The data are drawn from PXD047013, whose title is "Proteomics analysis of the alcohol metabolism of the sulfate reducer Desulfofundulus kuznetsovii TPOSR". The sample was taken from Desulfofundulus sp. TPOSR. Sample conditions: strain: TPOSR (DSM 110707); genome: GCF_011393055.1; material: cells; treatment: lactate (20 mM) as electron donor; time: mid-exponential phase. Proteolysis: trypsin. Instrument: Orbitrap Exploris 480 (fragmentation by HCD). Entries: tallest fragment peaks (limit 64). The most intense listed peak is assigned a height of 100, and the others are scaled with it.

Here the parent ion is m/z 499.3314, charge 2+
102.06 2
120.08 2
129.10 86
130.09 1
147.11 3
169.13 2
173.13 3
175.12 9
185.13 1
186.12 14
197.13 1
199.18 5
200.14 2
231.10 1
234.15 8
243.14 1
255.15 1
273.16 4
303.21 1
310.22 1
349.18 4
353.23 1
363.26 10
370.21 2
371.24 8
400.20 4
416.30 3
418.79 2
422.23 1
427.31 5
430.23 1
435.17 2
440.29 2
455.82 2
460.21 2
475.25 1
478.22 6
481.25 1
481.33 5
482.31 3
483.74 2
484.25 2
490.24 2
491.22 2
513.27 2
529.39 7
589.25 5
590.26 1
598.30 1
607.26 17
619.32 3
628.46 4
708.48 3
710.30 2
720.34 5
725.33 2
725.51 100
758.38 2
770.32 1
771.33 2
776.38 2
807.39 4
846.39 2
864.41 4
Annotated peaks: 175.12 y1; 303.21 y2; 416.30 y3; 529.39 y4; 628.46 y5; 725.51 y6; 363.26 y6++; 427.31 y7++; 455.82 y8++; 273.16 b3; 370.21 b4; 708.48 y6-NH3; 418.79 y7-NH3++; 255.15 b3-H2O; 310.22 internal-PVL
Putative IDs:
- SGKPVLLKR [confident, 99%]
Modifications: none
Formula: C45H84N14O11
Theoretical neutral mass: 996.6444 Da
Share of listed intensity explained: 39%
Cleavages seen: 8 of 8
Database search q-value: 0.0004
Stretches of unproven order: none